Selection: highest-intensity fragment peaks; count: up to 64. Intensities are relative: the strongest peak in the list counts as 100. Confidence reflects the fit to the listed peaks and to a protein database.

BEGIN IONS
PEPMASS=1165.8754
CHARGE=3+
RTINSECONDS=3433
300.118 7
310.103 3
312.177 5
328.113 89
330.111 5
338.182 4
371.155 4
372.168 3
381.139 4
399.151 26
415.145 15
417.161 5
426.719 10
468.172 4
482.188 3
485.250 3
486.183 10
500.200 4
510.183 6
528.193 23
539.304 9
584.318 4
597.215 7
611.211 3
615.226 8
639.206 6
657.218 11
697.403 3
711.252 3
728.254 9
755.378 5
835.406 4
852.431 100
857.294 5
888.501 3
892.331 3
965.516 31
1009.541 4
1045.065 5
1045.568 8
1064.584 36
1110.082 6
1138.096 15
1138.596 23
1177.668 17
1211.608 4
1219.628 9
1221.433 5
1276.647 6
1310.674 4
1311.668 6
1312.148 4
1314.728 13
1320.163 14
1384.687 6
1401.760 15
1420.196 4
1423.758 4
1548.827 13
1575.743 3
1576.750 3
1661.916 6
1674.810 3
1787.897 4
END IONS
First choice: C[+39.9949]VSPDDAESNYGEANELLFSHIVIPSENIHR
Confidence in the match: 0.70
Other possibilities: none found
Precursor neutral mass: 3494.604 Da
Fragment ions:
312.18 → y2
539.30 → y4
755.38 → y6
852.43 → y7
426.72 → y7^2
965.52 → y8
1064.58 → y9
1177.67 → y10
1314.73 → y11
1401.76 → y12
1548.83 → y13
1661.92 → y14
1009.54 → y17^2
1045.07 → y18^2
1138.10 → y20^2
1219.63 → y21^2
1276.65 → y22^2
1320.16 → y23^2
1384.69 → y24^2
1420.20 → y25^2
330.11 → b3
657.22 → b6
728.25 → b7
857.29 → b8
1221.43 → b11
835.41 → y7-NH3
639.21 → b6-H2O
300.12 → SPD internal
328.11 → PDD internal
338.18 → SHI internal
372.17 → FSH internal
399.15 → PDDA internal
415.15 → SPDD internal
485.25 → LFSH internal
528.19 → PDDAE internal
615.23 → PDDAES internal
1045.57 → y18^2 M+1
1138.60 → y20^2 M+1

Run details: Sample organism: Aliivibrio salmonicida LFI1238. Experimental condition: strain: LFI1238; medium: minimal medium with 1% beta-chitin as sole carbon source; time: mid-exponential phase. Peptides were produced with trypsin as the protease. MS instrument: Q Exactive | fragmentation: HCD.